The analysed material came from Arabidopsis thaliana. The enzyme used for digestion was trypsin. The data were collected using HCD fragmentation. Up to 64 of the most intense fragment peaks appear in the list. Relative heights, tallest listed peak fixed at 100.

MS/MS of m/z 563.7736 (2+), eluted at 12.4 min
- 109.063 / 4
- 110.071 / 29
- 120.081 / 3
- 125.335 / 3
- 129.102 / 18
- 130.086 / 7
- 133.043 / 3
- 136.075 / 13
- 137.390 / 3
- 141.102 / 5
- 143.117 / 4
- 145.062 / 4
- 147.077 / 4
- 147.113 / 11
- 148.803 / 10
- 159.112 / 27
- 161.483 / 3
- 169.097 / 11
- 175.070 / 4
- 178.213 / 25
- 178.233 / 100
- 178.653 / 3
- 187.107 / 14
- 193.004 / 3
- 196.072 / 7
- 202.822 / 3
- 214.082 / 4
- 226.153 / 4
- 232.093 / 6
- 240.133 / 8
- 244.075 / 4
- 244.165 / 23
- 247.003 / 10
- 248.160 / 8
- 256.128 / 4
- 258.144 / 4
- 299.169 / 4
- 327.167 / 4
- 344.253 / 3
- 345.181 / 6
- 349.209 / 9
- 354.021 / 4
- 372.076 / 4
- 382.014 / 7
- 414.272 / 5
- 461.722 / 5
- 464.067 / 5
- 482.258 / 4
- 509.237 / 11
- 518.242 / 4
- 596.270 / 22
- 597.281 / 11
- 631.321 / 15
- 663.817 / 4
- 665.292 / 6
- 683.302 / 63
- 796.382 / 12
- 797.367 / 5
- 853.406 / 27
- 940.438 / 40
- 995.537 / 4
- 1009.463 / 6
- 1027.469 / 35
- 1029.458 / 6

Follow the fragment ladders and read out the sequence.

Given a precursor m/z of 563.7736 and a charge of 2+, the neutral mass equals 1125.533 Da.

y ladder from the C-terminus, baseline water + proton = 19.018:
y1 147.113: +128.095 = K
y2 248.160: +101.047 = T
y3 349.209: +101.049 = T
y4 509.237: +160.028 = C(+57.02)
y5 596.270: +87.033 = S
y6 683.302: +87.032 = S
y7 796.382: +113.080 = L/I
y8 853.406: +57.024 = G
y9 940.438: +87.032 = S
y10 1027.469: +87.031 = S
Mass difference, last y ion to MH+: 99.07 = V

VSSGLSSC[+57.0215]TTK matches; calculated mass 1125.534 Da. The steps do not tell L from I, so the letters chosen there are not shown by the ladders.

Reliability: 99%
Peak labels: 147.113 y1 | 248.160 y2 | 349.209 y3 | 509.237 y4 | 596.270 y5 | 683.302 y6 | 796.382 y7 | 853.406 y8 | 940.438 y9 | 1027.469 y10 | 187.107 b2 | 129.102 y1-18 | 130.086 y1-17 | 665.292 y6-18 | 461.722 y9-18(2+) | 1009.463 y10-18 | 169.097 b2-18 | 256.128 b3-18 | 159.112 a2 | 145.062 int SG | 147.077 int SS-28 | 175.070 int SS | 214.082 int SSG-18 | 232.093 int SSG | 240.133 int SGL-18 | 258.144 int SGL | 133.043 immonium C(cam)